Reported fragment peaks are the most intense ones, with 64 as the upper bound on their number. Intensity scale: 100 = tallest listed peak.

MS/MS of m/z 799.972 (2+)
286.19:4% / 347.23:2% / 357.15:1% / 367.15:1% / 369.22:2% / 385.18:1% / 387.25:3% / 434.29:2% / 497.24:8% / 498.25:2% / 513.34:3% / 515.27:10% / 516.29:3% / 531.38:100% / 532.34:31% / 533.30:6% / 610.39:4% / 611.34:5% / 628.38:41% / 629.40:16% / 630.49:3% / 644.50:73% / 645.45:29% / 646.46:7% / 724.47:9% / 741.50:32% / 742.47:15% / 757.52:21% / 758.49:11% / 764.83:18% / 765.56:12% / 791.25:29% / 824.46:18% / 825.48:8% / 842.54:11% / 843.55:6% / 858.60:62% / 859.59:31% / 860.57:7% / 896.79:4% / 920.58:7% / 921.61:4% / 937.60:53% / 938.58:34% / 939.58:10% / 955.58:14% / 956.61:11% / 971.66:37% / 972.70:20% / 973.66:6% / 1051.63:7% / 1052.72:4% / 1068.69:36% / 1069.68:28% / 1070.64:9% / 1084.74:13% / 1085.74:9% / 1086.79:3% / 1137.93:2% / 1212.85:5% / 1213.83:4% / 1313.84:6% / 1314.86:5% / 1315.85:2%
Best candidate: LD[+57.0215]TQLITLLPSSLK [0.50]; else [+57.0215]-LDTQLITLLPSSLK [0.20]
The peaks do not settle the modification site.
Measured neutral mass: 1597.929 Da
Explained peaks for the first candidate:
b2+ 286.19
y3+ 347.23
b3-H2O+ 369.22
b3+ 387.25
y4+ 434.29
b4-H2O+ 497.24
y5-H2O+ 513.34
b4+ 515.27
b4+ M+1 516.29
y5+ 531.38
y5+ M+1 532.34
b5-H2O+ 610.39
b5-NH3+ 611.34
b5+ 628.38
b5+ M+1 629.40
y6+ 644.50
y6+ M+1 645.45
b6-NH3+ 724.47
b6+ 741.50
b6+ M+1 742.47
y7+ 757.52
y7+ M+1 758.49
parent-H2O++ 791.25
b7-H2O+ 824.46
b7+ 842.54
b7+ M+1 843.55
y8+ 858.60
y8+ M+1 859.59
b8-H2O+ 937.60
b8-H2O+ M+1 938.58
b8+ 955.58
y9+ 971.66
y9+ M+1 972.70
b9-NH3+ 1051.63
b9-NH3+ M+1 1052.72
b9+ 1068.69
b9+ M+1 1069.68
y10+ 1084.74
y10+ M+1 1085.74
y11+ 1212.85
y11+ M+1 1213.83
y12+ 1313.84
y12+ M+1 1314.86

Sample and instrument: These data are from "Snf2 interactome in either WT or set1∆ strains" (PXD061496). Species sampled: Saccharomyces cerevisiae. The study asks whether the histone H3K4 methyltransferase complex SET1C/COMPASS interacts with and methylates the SWI/SNF remodeler subunit Snf2 in vivo. GFP-tagged Snf2 was affinity-purified with GFP nanobodies from wild-type and set1 deletion yeast strains (three biological replicates each, plus untagged controls), and co-purifying proteins and modifications were identified by LC-MS/MS. Conditions of this sample: material: Snf2-GFP affinity purification; extract: GFP nanobody pull-down, in-gel trypsin digest. The peptides result from digestion with trypsin. The data come from Orbitrap Fusion. Fragment masses are of low resolution, good to about 0.5 m/z.